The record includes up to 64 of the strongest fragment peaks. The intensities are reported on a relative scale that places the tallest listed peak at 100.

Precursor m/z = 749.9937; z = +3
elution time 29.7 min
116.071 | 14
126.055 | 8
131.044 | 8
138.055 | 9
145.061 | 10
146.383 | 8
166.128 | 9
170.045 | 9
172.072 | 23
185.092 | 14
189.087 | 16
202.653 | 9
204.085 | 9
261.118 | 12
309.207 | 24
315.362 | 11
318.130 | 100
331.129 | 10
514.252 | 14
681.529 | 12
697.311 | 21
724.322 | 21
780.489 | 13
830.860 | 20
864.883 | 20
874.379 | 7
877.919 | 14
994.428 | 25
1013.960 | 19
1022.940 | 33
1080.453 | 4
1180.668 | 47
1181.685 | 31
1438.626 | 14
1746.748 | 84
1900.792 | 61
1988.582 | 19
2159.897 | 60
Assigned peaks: y3+ +GNA = 261.118, b2+ +ST = 189.087, b6+ = 697.311, b13++ = 724.322, b16+ +PDS = 1746.748, b19++ +PGS = 994.428, b20++ +G = 1022.940, y4-NH3+ = 331.129
Candidate: STGQWHSESGSFRPDSPGSGNA
Reliability: high
Elemental formula: C93H134N30O36
Cleavages seen: 6 of 21
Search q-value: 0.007
Source protein: Fibrinogen alpha chain (FGA, P02671)
Protein positions: 382-403
Residues the ladder does not order: S1-T2, G3-H6, S7-R13, P14-S16, P17-S19, N21-A22

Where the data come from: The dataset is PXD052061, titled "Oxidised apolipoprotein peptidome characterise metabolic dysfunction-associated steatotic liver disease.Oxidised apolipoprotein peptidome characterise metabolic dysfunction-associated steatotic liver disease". Source organism: Homo sapiens. Experimental condition: material: serum. No protease was used to prepare these peptides. The measurements were made on Q Exactive.